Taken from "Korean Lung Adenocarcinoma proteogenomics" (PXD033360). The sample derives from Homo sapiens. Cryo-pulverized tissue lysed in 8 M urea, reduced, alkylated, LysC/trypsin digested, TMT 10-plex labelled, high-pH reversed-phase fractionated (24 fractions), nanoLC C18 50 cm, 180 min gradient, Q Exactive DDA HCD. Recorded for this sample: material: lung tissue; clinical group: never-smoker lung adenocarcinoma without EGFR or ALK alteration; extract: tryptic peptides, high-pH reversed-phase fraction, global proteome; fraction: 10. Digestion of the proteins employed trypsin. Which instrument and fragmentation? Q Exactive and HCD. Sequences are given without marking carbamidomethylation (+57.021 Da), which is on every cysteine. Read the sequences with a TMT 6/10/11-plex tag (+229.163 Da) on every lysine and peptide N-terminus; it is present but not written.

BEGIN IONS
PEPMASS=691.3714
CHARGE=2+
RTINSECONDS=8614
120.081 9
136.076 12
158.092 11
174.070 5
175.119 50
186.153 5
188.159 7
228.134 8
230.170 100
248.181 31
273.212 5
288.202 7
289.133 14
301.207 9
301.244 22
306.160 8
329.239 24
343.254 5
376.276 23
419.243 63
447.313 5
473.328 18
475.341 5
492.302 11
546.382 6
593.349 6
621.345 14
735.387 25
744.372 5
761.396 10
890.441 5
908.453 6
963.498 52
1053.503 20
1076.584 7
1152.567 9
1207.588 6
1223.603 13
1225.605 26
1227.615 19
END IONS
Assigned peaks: 175.119 (y1), 306.160 (y2), 419.243 (y3), 761.396 (y6), 890.441 (y7), 1053.503 (y8), 329.239 (b1), 492.302 (b2), 621.345 (b3), 735.387 (b4), 963.498 (b6), 1076.584 (b7), 158.092 (y1-NH3), 289.133 (y2-NH3), 744.372 (y6-NH3), 301.244 (a1), 593.349 (a3), 228.134 (int. NL), 136.076 (imm Y), 230.170 (whole tag)
Possible peptides: {"VYENLDIMR": "99%"}
Mass error: +0.6 ppm
Intensity explained: 68%
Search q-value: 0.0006
Order not shown by the fragments: L5-D6